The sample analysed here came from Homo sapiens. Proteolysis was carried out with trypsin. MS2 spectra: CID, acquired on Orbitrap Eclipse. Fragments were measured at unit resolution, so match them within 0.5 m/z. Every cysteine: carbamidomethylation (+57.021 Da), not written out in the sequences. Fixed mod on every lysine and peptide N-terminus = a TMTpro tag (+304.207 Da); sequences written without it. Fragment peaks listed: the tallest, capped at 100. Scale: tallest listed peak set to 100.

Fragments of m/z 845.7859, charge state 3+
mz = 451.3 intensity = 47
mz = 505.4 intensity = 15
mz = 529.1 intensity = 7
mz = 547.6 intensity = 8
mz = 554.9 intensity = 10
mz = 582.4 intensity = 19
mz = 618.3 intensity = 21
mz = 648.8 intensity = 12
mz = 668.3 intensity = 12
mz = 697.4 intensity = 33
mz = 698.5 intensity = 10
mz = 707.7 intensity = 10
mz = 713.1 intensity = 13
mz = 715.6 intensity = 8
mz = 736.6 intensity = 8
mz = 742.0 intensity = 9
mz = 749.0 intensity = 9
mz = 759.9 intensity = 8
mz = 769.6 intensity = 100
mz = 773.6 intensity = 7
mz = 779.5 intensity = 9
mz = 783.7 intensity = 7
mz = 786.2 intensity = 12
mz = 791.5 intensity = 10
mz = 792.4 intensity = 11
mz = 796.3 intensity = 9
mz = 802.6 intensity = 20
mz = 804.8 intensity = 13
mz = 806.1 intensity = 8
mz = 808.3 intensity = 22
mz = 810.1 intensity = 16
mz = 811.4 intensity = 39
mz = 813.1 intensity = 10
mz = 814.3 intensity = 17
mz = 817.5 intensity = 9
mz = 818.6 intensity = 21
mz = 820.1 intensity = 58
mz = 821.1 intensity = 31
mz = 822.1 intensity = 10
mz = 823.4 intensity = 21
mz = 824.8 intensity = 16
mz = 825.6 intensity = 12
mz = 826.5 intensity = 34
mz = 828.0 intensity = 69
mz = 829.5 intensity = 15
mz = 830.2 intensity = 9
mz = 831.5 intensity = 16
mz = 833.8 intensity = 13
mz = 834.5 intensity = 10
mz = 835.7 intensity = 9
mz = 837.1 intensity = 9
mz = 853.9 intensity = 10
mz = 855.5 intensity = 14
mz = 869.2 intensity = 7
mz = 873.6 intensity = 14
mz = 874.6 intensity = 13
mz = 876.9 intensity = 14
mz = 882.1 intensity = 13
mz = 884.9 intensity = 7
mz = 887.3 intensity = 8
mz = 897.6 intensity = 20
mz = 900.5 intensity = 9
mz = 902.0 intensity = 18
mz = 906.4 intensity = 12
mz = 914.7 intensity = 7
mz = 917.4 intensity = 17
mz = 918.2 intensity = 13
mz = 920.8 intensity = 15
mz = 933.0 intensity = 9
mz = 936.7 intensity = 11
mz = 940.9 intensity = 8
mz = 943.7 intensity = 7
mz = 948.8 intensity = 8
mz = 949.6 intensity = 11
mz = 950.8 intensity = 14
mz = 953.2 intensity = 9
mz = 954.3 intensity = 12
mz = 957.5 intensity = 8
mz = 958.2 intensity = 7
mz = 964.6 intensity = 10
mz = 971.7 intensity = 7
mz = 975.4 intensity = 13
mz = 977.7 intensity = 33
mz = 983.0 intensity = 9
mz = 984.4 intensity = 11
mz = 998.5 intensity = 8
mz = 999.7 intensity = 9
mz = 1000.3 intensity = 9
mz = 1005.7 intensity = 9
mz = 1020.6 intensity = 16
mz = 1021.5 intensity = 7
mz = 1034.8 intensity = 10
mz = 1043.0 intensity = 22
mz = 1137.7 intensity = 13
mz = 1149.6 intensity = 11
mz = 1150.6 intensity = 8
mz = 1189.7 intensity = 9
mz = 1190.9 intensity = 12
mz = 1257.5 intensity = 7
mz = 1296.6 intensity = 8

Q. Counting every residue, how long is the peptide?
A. Its length is 16 residues.

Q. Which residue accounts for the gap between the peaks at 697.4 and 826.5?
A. Observed difference: 129.1. Matching residue: glutamate (E). Residue mass: 129.0.

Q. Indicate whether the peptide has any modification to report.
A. No modifications to list.

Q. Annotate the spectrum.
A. y1 = 451.3, y2 = 582.4, y3 = 697.4, y4 = 826.5, y5 = 897.6, y6 = 998.5, b5 = 873.6, b6 = 1020.6, b9^2+ = 713.1, b10^2+ = 769.6, b11^2+ = 820.1, b14^2+ = 977.7, b12^2+ or b5-18 = 855.5, b15^2+ or y15-18^2+ = 1043.0, y3 iso1 = 698.5, b6 iso1 = 1021.5

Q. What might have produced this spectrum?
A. QNVQVFEFQLTAEDMK [confident]